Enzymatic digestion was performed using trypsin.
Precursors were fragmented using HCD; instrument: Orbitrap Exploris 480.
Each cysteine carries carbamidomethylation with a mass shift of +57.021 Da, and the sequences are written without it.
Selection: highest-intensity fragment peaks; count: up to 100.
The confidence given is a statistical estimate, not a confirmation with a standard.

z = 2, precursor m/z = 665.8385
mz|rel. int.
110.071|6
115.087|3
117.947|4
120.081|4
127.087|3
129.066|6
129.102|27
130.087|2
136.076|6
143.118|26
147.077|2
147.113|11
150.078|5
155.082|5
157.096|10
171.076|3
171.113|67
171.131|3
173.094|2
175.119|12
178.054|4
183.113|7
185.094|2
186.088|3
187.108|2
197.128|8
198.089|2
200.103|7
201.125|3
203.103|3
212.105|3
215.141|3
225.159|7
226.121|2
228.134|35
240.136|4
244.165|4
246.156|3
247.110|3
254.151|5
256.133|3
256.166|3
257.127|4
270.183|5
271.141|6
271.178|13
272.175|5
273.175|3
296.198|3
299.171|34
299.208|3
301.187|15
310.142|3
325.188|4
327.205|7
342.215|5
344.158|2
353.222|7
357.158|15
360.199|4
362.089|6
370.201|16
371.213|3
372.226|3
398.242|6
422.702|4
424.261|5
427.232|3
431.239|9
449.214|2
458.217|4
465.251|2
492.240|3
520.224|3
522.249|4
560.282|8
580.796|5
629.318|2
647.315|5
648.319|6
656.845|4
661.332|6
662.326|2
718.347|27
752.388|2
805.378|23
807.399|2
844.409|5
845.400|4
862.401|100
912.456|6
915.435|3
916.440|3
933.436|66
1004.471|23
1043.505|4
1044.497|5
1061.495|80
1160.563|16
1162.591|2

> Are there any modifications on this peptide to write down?
Nope.

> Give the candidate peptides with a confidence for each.
#1 VAVGAAGSGTEANAR | high, 99%

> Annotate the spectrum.
ion	m/z
GA internal	129.066
VG-CO internal	129.102
a2+	143.118
VG internal	157.096
b2+	171.113
y1+	175.119
AN internal	186.088
GAA internal	200.103
AVG internal	228.134
y2+	246.156
ANA internal	257.127
b3+	270.183
AVGA internal	299.171
a4+	299.208
b4+	327.205
y3+	360.199
b5+	398.242
y9-H2O++	422.702
y4+	431.239
y10-H2O++	458.217
y12-H2O++	522.249
y5+	560.282
y6+	661.332
y7+	718.347
y8+	805.378
y9+	862.401
y10-H2O+	915.435
y10-H2O+ isotope	916.440
y10+	933.436
y11+	1004.471
y12+	1061.495
y13+	1160.563

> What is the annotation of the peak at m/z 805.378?
For m/z 805.378, the assignment is y8+: the last 8 residues (SGTEANAR), charge 1+.